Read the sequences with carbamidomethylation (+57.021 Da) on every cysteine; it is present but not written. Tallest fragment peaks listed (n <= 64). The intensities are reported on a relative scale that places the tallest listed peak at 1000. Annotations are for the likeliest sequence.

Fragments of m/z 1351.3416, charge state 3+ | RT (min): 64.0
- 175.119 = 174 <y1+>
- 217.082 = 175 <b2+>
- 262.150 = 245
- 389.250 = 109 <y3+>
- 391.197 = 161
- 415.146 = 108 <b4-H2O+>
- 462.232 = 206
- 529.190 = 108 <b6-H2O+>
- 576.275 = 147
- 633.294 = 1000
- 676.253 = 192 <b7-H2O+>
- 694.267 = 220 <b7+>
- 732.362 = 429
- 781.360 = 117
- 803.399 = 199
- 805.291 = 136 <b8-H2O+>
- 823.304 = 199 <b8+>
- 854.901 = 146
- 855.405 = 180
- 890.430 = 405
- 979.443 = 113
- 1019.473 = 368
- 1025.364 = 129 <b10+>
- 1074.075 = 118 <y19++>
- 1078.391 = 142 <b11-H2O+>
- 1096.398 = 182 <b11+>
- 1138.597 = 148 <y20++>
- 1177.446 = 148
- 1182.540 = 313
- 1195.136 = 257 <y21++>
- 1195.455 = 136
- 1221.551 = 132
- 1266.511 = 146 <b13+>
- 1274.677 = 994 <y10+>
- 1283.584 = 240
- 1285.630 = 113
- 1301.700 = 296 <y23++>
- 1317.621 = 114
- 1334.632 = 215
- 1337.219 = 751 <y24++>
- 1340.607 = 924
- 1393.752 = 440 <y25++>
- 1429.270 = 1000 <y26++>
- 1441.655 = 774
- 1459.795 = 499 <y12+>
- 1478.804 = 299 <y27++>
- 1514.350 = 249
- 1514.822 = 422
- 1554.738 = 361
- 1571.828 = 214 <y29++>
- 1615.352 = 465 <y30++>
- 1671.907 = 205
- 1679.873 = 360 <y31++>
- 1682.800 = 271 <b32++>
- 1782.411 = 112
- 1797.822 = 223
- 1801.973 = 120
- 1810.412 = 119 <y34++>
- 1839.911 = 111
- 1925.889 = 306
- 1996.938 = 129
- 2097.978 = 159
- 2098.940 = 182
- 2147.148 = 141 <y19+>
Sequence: TDSEGGFESDAVAIANVLETSSAEVIGKPYYYLSVLTR
ID confidence: 0.99
Runners-up: none found
Monoisotopic mass: 4050.9950 Da | Mass error: +2.0 ppm | Bond coverage: 19 of 37 | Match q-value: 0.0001 | Residues whose order the peaks leave open: T1-D2, S3-E4, G5-F7, N16-V17, T20-I26, G27-K28, P29-Y32, L33-V35, L36-T37

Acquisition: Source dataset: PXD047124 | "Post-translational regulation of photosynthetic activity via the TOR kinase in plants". The sample was prepared from Nicotiana benthamiana. The sample: material: leaf; treatment: biotin labelling; time: 2 h; extract: streptavidin enrichment of biotinylated proteins. The peptides result from digestion with trypsin. For these measurements the instrument was Q Exactive and fragmentation was done by HCD.